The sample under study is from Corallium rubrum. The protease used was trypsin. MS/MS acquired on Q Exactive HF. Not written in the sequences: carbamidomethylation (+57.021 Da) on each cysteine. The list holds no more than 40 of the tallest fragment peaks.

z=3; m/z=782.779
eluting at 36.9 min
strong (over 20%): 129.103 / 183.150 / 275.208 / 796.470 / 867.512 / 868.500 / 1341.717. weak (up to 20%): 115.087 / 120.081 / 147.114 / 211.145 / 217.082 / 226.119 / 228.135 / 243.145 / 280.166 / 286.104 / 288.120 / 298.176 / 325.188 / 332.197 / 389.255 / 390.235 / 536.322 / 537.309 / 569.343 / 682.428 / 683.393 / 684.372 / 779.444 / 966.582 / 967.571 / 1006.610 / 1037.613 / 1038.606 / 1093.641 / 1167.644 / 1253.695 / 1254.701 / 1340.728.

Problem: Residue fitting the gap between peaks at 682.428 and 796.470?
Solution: Difference 114.042, in line with asparagine (N) (residue mass 114.043).

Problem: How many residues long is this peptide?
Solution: Residue count: 22.

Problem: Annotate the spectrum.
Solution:
796.470: b8
129.103: y1-H2O
275.208: y2
867.512: y7
1340.728: y12
683.393: y5
569.343: b6
682.428: b7
779.444: b8-NH3
966.582: y8
228.135: IN internal
298.176: PLS internal
1037.613: y9
536.322: y4
120.081: imm F
1254.701: y11 13C
1006.610: b10
1253.695: y11
280.166: PLS-H2O internal
389.255: y3
147.114: y1
217.082: SE internal
243.145: NK internal
211.145: b2-NH3
288.120: SEA internal
1093.641: b11
325.188: INP internal
332.197: ALF internal

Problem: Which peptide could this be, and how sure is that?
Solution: KVGQGVINPLSSEAVALFFNKK, probability 0.98

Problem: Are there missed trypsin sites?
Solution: n = 2; after K1 and K21.

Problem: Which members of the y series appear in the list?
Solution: y1, y2, y3, y4, y5, y7, y8, y9, y11 and y12.

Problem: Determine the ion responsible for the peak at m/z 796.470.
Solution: m/z 796.470 is b8: the first 8 residues (KVGQGVIN), charge 1+.

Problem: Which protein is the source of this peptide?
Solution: Scleritin (I1VRM5), residues 36 to 57.